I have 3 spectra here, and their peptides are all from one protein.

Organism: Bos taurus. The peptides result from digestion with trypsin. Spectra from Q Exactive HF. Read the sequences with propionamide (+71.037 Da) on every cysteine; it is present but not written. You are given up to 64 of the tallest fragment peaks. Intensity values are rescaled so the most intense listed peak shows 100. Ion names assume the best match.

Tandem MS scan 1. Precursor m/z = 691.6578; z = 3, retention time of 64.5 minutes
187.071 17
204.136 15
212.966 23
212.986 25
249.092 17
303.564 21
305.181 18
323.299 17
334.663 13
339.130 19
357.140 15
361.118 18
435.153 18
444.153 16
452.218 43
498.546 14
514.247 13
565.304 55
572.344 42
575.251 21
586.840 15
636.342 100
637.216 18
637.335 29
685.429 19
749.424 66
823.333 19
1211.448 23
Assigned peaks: {"y2": 204.136, "y3": 305.181, "y4": 452.218, "y5": 565.304, "y6": 636.342, "y7": 749.424, "b2": 187.071, "b3": 361.118, "b5": 575.251, "b7": 823.333, "b11": 1211.448, "y6-CH4SO": 572.344, "y7-CH4SO": 685.429, "b4-H2O": 444.153, "int TM(ox)": 249.092, "int TM(ox)AD": 435.153}
Candidate peptides:
* ADCTITM(ox)ADSDLLALM(ox)TGK, high

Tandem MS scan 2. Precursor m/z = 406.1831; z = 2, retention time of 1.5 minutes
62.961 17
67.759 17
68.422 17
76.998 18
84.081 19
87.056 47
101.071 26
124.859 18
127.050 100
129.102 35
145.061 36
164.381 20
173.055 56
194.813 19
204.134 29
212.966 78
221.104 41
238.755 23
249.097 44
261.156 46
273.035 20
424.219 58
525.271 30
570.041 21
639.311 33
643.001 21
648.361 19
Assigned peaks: {"y2": 204.134, "y3": 261.156, "y4": 424.219, "y5": 525.271, "y6": 639.311, "b2": 173.055, "y1-H2O": 129.102, "a2": 145.061, "K-NH3 immonium": 84.081, "N immonium": 87.056}
Candidate peptides:
* GDNTYGGK, high

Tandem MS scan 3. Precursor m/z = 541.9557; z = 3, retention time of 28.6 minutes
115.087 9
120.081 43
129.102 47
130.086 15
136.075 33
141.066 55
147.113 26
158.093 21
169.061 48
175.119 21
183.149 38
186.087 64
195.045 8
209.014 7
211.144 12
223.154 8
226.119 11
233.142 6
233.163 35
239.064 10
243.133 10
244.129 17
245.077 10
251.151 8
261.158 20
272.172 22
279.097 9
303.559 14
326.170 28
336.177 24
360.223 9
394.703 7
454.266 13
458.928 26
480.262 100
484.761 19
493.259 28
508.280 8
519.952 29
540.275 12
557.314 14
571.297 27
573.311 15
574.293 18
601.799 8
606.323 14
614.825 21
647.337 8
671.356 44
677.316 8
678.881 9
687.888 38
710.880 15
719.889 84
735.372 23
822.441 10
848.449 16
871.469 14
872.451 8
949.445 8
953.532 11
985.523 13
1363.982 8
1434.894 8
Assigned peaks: {"y1": 147.113, "y2": 261.158, "y3": 360.223, "y5": 606.323, "y6": 735.372, "y7": 848.449, "y8": 985.523, "y8++": 493.259, "y9++": 557.314, "y10++": 614.825, "y11++": 671.356, "y12++": 719.889, "y12+++": 480.262, "b2": 186.087, "y1-H2O": 129.102, "y1-NH3": 130.086, "y2-NH3": 244.129, "y12-CH4SO++": 687.888, "y12-H2O++": 710.880, "b2-NH3": 169.061, "b8-H2O": 871.469, "b8-NH3": 872.451, "a2": 158.093, "int PID": 326.170, "int PIDK": 454.266}
Candidate peptides:
* ANPIDKHIEVM(ox)VNK, high

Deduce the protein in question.
Sterol carrier protein 2 (SCP2, P07857).

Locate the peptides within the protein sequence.
ANPIDKHIEVMVNK (136-149), GDNTYGGK (333-340), ADCTITMADSDLLALMTGK (489-507).

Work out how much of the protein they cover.
They cover 8% of the protein, 41 of its 543 residues.